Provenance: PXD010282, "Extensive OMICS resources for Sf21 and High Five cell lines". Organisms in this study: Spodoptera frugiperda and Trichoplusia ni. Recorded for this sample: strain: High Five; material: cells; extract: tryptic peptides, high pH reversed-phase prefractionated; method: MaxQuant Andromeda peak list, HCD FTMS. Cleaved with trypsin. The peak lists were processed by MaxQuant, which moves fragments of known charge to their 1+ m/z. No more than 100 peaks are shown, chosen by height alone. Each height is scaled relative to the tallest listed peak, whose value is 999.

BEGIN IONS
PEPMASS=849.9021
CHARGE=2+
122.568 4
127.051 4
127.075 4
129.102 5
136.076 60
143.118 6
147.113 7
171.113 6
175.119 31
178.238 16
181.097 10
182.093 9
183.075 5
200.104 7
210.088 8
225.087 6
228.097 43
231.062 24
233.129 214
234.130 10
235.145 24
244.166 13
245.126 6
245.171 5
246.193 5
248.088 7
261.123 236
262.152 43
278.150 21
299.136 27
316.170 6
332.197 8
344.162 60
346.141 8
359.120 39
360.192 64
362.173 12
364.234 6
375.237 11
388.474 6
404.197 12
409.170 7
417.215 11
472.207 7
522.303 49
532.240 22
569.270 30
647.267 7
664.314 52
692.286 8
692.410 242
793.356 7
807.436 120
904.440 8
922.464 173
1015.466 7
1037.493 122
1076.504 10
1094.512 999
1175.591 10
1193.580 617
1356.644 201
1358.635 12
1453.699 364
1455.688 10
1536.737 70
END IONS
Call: GSTPYVGDDDGIFISR, probability 99%
Mods: none
Formula: C74H111N19O27
Explained intensity: 90%
Bonds covered: 12 of 15
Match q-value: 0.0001
Precursor neutral mass: 1697.790 Da
Residues the ladder does not order: G1-T3, G11-I12
Fragment matches:
- b2-H2O, 127.051
- immonium Y, 136.076
- internal GI-CO, 143.118
- internal GI, 171.113
- y1, 175.119
- b3-H2O, 228.097
- internal DD, 231.062
- internal PY-CO, 233.129
- internal PY-CO M+1, 234.130
- y2-NH3, 245.126
- internal PY, 261.123
- y2, 262.152
- internal TPY-H2O, 344.162
- internal PYV, 360.192
- internal TPY, 362.173
- y3, 375.237
- internal PYVG, 417.215
- y4, 522.303
- internal PYVGD, 532.240
- internal PYVGDD, 647.267
- y6, 692.410
- y7, 807.436
- y8, 922.464
- y9, 1037.493
- y10-H2O, 1076.504
- y10, 1094.512
- y11, 1193.580
- y12, 1356.644
- y13, 1453.699
- y14-H2O, 1536.737